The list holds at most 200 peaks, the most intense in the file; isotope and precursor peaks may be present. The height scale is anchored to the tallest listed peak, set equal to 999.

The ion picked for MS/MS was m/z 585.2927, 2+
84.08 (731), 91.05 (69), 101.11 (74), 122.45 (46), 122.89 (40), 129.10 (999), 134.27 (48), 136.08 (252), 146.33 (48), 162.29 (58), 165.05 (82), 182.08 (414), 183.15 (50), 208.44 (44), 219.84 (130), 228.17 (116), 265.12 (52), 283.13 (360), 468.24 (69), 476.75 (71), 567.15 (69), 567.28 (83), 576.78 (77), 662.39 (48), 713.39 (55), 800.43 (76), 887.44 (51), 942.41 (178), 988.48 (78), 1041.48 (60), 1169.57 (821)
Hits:
#1 KVNGKDASSTY [firm]
Modified residues: none; Precursor neutral mass: 1168.571 Da; Stretches of unproven order: N3-A7
Peak labels: 84.08 [Imm-K-NH3], 101.11 [a1], 136.08 [Imm-Y], 182.08 [y1], 228.17 [b2], 265.12 [y2-H2O], 283.13 [y2], 576.78 [parent-NH3++], 713.39 [b7], 800.43 [b8], 887.44 [b9], 942.41 [y9], 1041.48 [y10], 1169.57 [parent]

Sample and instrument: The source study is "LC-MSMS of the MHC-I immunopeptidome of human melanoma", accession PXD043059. The sample comes from Homo sapiens. Conditions of this sample: extract: MHC class I immunoprecipitated peptides. These are peptides measured without any protease digest. Mass spectrometer used: orbitrap.